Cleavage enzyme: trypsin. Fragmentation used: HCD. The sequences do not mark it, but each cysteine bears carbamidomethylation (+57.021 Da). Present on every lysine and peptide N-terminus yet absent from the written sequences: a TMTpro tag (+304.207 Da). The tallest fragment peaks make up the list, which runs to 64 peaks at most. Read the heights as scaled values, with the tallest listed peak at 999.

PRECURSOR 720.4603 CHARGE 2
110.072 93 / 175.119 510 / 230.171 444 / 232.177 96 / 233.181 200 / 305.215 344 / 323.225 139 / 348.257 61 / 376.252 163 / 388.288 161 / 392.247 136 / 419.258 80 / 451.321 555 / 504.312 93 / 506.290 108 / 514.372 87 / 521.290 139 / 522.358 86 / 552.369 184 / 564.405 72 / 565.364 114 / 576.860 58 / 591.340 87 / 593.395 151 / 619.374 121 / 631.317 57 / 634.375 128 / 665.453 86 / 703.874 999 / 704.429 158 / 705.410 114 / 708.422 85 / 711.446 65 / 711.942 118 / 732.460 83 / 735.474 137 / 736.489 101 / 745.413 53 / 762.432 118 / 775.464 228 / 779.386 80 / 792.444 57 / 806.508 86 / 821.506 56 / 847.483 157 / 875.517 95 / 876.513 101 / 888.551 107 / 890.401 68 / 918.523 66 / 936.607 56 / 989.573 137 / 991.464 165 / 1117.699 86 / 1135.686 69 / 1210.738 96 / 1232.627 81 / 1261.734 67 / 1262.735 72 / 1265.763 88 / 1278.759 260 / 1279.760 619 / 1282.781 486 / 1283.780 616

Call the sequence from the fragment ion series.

Precursor neutral mass is 1438.906 Da (m/z 720.4603, charge state 2+).

y-ion ladder, read starting at the C-terminus, from H2O plus a proton (19.018):
y1 451.321: +432.303 = K(+304.21)
y2 552.369: +101.048 = T
y3 665.453: +113.084 = L/I
y4 736.489: +71.036 = A
y6 936.607: +200.118 = tentatively L/I + S, or T + V, order unknown
Step from the final y ion to the whole peptide (MH+): 503.31 = tentatively A + Q, after taking off the terminal +304.21, order unknown

b ions in order from the N-terminus, measured from a proton (1.007):
b1 376.252: +375.245 = A with the terminal +304.21
b2 504.312: +128.060 = Q
b3 591.340: +87.028 = S
b4 704.429: +113.089 = L/I
b5 775.464: +71.035 = A
b6 888.551: +113.087 = L/I
Gap between the last b ion and the whole peptide (MH+, less water): 533.35 = tentatively K(+304.21) + T, order unknown

The peptide matched here is AQSLAITK; its mass is calculated as 1438.900 Da. The mass differences alone cannot distinguish L from I.

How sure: 99%
Annotated peaks: y1 = 451.321, y2 = 552.369, y3 = 665.453, y4 = 736.489, y6 = 936.607, b1 = 376.252, b2 = 504.312, b3 = 591.340, b4 = 704.429, b5 = 775.464, b6 = 888.551, a1 = 348.257, prec-NH3²⁺ = 711.942, tag ion = 305.215
Another precursor seems to contribute: SELAGLNK (2+), giving b2 = 521.290, y2 = 565.364, b3 = 634.375, b4 = 705.410, y4 = 735.474, b5 = 762.432, y5 = 806.508, b6 = 875.517